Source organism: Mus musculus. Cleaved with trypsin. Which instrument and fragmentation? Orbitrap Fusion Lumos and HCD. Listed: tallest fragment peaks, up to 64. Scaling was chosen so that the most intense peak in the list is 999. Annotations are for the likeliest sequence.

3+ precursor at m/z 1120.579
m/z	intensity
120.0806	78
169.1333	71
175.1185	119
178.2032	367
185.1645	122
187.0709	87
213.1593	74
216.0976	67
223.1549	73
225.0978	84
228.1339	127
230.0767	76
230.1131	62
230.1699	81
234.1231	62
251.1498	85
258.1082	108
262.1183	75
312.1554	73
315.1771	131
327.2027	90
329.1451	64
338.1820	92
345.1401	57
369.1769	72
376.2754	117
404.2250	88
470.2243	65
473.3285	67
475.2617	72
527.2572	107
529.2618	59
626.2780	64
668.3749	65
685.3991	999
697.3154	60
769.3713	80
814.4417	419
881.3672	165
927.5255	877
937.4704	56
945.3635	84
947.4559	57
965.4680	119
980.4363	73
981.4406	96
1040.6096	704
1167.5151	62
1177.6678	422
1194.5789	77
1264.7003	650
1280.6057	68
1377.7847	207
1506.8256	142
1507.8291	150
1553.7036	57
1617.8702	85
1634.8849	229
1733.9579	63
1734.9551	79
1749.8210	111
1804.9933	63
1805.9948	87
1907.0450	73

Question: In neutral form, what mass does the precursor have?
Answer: 3358.715 Da, which is the difference m/z − 1.00728 multiplied by 3.

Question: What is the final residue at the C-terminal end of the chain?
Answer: Arginine [R].

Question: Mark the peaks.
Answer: 175.1185 = y1 +R | 404.2250 = y4 +SAA | 475.2617 = y5 +A | 685.3991 = y7 +PL | 814.4417 = y8 +E | 927.5255 = y9 +I | 1040.6096 = y10 +L | 1177.6678 = y11 +H | 1264.7003 = y12 +S | 1377.7847 = y13 +I | 1506.8256 = y14 +E | 1634.8849 = y15 +Q | 1733.9579 = y16 +V | 1804.9933 = y17 +A | 187.0709 = b2 +EG | 965.4680 = b9 | 1194.5789 = b11 +TQ | 668.3749 = y7-NH3 | 1617.8702 = y15-NH3 | 369.1769 = b4-H2O | 626.2780 = b6-H2O | 697.3154 = b7-H2O | 947.4559 = b9-H2O | 769.3713 = b14-H2O^2 | 937.4704 = a9 | 216.0976 = int(SQ) | 223.1549 = int(LH-CO) | 225.0978 = int(SH) | 228.1339 = int(VQ) | 230.1131 = int(TQ) | 251.1498 = int(LH) | 258.1082 = int(QE) | 329.1451 = int(QEA) | 338.1820 = int(ISH) | 345.1401 = int(SQE) | 1507.8291 = y14 iso1 | 1734.9551 = y16 iso1 | 1805.9948 = y17 iso1

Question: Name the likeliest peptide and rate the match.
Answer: EGISQEALHTQM(+15.99)LTAVQEISHLIEPLASAAR [0.99]

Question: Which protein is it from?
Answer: Talin-1 (Tln1, P26039), residues 1691 to 1721.

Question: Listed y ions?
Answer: y1, y4, y5, y7, y8, y9, y10, y11, y12, y13, y14, y15, y16 and y17.

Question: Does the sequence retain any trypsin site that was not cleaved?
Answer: Count: 0.